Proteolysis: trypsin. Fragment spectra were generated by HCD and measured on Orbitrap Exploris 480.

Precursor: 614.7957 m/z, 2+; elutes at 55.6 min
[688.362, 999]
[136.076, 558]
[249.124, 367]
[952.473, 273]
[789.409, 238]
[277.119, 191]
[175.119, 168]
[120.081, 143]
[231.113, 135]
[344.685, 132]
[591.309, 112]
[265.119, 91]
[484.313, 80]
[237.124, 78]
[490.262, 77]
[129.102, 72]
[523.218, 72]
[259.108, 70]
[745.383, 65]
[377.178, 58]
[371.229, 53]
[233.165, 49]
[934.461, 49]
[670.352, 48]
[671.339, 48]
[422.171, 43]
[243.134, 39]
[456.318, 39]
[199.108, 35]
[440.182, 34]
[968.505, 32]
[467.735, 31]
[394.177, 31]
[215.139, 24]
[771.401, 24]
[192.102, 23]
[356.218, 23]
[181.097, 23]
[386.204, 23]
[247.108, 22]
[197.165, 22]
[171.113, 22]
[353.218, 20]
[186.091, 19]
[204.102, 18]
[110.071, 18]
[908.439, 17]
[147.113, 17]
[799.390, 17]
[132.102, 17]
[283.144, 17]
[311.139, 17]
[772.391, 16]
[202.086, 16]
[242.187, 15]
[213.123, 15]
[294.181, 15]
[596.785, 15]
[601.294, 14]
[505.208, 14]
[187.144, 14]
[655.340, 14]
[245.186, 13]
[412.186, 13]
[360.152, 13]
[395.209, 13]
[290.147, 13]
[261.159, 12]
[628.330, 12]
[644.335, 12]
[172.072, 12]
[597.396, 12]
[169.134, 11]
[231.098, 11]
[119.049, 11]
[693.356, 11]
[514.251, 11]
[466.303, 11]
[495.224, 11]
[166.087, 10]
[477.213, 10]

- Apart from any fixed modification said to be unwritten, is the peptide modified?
  No.

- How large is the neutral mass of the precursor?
  Subtract 1.00728 from the m/z and multiply the result by 2: 1227.577 Da.

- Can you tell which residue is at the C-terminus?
  R, that is, arginine.

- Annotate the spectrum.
  175.119: y1 +R; 290.147: y2 +D; 377.178: y3 +S; 490.262: y4 +L; 591.309: y5 +T; 688.362: y6 +P; 344.685: y6++; 789.409: y7 +T; 395.209: y7++; 952.473: y8 +Y; 277.119: b2 +EF; 440.182: b3 +Y; 360.152: y3-NH3; 670.352: y6-H2O; 671.339: y6-NH3; 771.401: y7-H2O; 386.204: y7-H2O++; 934.461: y8-H2O; 467.735: y8-H2O++; 259.108: b2-H2O; 422.171: b3-H2O; 523.218: b4-H2O; 249.124: a2; 412.186: a3; 171.113: int. TP-CO; 181.097: int. TP-H2O; 187.144: int. TL-CO; 199.108: int. TP; 215.139: int. TL; 237.124: int. YT-CO; 247.108: int. YT-H2O; 265.119: int. YT; 283.144: int. FY-CO; 311.139: int. FY; 514.251: int. PTLSD; 120.081: imm F; 136.076: imm Y

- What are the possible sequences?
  {"EFYTPTLSDR": 0.99}

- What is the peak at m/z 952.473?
  m/z 952.473, ion y8, the last 8 residues (YTPTLSDR), charge 1+.